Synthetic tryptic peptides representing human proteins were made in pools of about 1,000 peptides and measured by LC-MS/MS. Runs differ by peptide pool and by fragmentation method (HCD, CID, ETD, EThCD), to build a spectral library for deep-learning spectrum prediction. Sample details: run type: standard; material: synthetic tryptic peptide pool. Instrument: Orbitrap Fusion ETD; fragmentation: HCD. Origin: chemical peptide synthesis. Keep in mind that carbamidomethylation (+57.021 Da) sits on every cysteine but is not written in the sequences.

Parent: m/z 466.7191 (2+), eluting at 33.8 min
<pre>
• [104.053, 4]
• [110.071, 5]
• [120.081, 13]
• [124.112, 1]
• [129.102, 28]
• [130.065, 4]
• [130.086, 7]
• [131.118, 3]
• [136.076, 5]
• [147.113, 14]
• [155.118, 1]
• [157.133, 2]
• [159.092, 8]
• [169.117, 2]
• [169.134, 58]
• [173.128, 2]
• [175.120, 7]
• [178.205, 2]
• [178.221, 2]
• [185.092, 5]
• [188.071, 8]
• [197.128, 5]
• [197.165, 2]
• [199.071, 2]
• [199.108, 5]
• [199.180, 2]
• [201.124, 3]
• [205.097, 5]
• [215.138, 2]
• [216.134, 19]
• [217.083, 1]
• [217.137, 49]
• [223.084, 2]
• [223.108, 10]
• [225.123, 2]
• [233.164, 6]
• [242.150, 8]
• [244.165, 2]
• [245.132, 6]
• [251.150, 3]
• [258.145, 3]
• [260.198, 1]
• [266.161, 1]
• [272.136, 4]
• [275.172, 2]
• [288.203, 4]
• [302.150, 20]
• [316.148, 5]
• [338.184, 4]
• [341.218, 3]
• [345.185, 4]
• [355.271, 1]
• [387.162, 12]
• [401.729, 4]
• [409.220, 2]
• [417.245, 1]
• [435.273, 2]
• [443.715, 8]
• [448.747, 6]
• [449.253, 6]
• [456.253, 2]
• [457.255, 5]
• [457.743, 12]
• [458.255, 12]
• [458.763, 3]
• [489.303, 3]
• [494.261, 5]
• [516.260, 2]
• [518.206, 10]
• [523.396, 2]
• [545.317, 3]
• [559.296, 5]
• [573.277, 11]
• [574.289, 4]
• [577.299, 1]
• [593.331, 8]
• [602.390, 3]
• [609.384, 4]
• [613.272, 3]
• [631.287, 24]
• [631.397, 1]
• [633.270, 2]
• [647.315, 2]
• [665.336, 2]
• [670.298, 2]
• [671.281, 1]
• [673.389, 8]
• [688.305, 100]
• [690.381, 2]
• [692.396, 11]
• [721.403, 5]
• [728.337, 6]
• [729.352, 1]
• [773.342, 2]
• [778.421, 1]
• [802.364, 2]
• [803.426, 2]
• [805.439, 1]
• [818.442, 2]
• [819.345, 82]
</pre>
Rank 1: LMDRDPW
Estimated confidence: 99%
Could also be: none
Modified residues: none
Intensity explained: 47%
Precursor neutral mass: 931.424 Da
Ion assignments: 205.097 -> y1; 302.150 -> y2; 573.277 -> y4; 688.305 -> y5; 819.345 -> y6; 245.132 -> b2; 516.260 -> b4; 631.287 -> b5; 316.148 -> b5++; 728.337 -> b6; 670.298 -> y5-H2O; 671.281 -> y5-NH3; 613.272 -> b5-H2O; 217.137 -> a2; 272.136 -> int. DR; 387.162 -> int. DRD; 518.206 -> int. MDRD; 104.053 -> imm. M; 159.092 -> imm. W